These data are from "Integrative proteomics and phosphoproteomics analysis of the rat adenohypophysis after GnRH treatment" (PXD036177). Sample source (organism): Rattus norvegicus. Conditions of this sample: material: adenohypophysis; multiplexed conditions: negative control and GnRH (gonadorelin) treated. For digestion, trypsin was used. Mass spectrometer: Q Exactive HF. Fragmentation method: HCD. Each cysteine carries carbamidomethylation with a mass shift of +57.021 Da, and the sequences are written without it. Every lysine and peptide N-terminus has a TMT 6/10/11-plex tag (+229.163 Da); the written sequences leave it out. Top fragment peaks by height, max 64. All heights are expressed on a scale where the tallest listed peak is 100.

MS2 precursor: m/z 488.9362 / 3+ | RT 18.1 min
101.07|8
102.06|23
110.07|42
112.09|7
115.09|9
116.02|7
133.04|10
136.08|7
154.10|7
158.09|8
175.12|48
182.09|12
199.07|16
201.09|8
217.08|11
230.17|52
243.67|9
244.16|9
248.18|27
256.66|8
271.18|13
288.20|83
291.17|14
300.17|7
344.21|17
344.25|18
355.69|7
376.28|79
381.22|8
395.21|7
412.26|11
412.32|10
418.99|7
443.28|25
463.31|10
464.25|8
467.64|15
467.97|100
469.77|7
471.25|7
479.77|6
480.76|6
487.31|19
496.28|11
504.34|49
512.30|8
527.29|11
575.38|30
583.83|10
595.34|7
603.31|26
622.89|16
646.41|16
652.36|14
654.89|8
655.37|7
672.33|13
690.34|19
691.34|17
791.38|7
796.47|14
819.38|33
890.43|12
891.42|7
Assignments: 101.07 = Imm-Q | 102.06 = Imm-E | 133.04 = Imm-C(cam) | 230.17 = intact tag | 244.16 = y(2)-NH3++ | 344.21 = b(1) | 376.28 = y(1) | 443.28 = b(2) | 487.31 = y(2)-NH3 | 504.34 = y(2) | 575.38 = y(3) | 603.31 = b(3) | 646.41 = y(4) | 672.33 = b(4)-H2O | 690.34 = b(4) | 819.38 = b(5) | 890.43 = b(6)
Best hit: NVCSEAAQK
Confidence: confident
Chemical formula: C55[13C]8H107N15[15N]2O20S
Theoretical neutral mass: 1463.7808 Da
Mass error: +4.1 ppm
Share of listed intensity explained: 38%
Protein match: Ribulose-phosphate 3-epimerase (Rpe, A0A8I6GEB4)
Location: 246-254
Organism: Rattus norvegicus